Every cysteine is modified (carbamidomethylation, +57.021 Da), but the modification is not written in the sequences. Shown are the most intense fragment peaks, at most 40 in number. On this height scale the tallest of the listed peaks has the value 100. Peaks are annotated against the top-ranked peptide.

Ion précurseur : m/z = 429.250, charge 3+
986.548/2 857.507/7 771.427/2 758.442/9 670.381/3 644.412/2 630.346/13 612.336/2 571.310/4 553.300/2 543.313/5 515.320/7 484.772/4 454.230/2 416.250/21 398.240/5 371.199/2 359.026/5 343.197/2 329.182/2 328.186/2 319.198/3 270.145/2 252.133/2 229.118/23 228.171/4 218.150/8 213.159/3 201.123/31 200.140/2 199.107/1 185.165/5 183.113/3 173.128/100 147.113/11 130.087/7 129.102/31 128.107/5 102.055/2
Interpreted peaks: 147.11 y1 +K, 218.15 y2 +A, 319.20 y3 +T, 416.25 y4 +P, 515.32 y5 +V, 630.35 y6 +D, 758.44 y7 +K, 857.51 y8 +V, 986.55 y9 +E, 543.31 y10^2 +V, 201.12 b2 +SL, 771.43 b7, 129.10 y1-H2O, 130.09 y1-NH3, 200.14 y2-H2O, 398.24 y4-H2O, 612.34 y6-H2O, 484.77 y9-H2O^2, 183.11 b2-H2O, 173.13 a2, 185.17 internal LV-CO, 199.11 internal PT, 213.16 internal LV, 228.17 internal VK, 229.12 internal VE, 252.13 internal PTA-H2O, 270.15 internal PTA, 328.19 internal VEV, 343.20 internal VKD, 102.06 Imm-E
Putative peptide: SLVEVKDVPTAK, confident
Modified residues: none
Formula: C57H100N14O19
Monoisotopic mass: 1284.7289 Da
From protein: Transcription termination/antitermination protein NusG (nusG, A0AAJ5SHC6)
Position in protein: 262-273
Precursor neutral mass: 1284.728 Da

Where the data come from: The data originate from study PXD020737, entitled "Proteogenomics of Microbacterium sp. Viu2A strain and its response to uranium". The sample comes from Microbacterium sp. Shotgun proteomics of the bacterium Microbacterium sp. Viu2A exposed to 10 µM uranyl nitrate versus an unexposed control. Cells were sampled 30 min, 4 h and 24 h after exposure, and proteins were identified against a database derived from the strain's complete genome. Experimental condition: strain: Viu2A. The proteins underwent trypsin digestion. Mass spectrometer used: Q Exactive HF.